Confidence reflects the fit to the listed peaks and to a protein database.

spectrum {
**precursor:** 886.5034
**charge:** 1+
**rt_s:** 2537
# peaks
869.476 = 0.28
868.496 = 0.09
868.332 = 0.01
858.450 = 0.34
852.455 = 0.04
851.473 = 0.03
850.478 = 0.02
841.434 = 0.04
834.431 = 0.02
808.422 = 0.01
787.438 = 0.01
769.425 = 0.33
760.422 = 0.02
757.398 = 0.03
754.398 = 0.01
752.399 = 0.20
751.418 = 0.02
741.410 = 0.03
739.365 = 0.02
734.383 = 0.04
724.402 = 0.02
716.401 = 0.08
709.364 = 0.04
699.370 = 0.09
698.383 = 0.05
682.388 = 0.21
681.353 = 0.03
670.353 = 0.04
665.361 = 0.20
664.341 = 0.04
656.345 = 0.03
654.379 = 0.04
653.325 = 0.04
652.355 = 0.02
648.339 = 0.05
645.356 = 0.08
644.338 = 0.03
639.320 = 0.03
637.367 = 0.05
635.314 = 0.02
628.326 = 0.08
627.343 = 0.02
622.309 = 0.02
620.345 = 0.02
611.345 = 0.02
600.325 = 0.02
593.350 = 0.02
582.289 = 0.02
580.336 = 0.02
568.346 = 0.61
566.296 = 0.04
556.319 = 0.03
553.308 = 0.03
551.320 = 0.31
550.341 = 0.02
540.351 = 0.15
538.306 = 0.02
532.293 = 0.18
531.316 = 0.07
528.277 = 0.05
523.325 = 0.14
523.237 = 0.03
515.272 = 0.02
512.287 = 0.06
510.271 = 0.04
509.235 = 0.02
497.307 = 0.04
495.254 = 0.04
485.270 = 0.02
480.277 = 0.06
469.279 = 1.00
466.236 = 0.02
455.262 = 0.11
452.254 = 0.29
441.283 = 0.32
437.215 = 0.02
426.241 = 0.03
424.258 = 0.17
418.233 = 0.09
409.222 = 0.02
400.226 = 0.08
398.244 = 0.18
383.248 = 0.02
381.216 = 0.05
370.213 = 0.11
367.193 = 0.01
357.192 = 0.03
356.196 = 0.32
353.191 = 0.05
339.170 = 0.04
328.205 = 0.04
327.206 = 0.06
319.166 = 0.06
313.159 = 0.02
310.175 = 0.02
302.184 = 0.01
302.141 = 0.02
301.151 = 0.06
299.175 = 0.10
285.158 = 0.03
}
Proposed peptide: AVANIVNSV, 0.99
Modified residues: none | Calculated mass: 885.4920 Da | Precursor mass error: +4.7 ppm | Share of listed intensity explained: 66% | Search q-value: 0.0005 | Precursor neutral mass: 885.496 Da | Residues whose order the peaks leave open: A1-V2
Explained peaks:
469.279 b5+
568.346 b6+
769.425 b8+
441.283 a5+
356.196 b4+
551.320 b6-NH3+
452.254 b5-NH3+
869.476 precursor-NH3+
682.388 b7+
665.361 b7-NH3+
752.399 b8-NH3+
398.244 int VANI
540.351 a6+
299.175 int ANI
868.496 precursor-H2O+
699.370 y7-NH3+
418.233 y4+
400.226 y4-H2O+
645.356 y6+
628.326 y6-NH3+
716.401 y7+
531.316 y5+
327.206 int NIV
319.166 y3+
301.151 y3-H2O+
698.383 y7-H2O+
328.205 a4+
339.170 b4-NH3+
285.158 int VAN
751.418 b8-H2O+
627.343 y6-H2O+
550.341 b6-H2O+

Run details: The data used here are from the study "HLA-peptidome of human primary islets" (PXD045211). organism=Homo sapiens. Sample conditions: material: pancreatic islets; clinical group: non-diabetic donor; treatment: none (untreated); extract: HLA class I-bound peptides (W6/32 immunoprecipitation). Sample preparation did not include digestion with a protease. These spectra were measured on timsTOF SCP.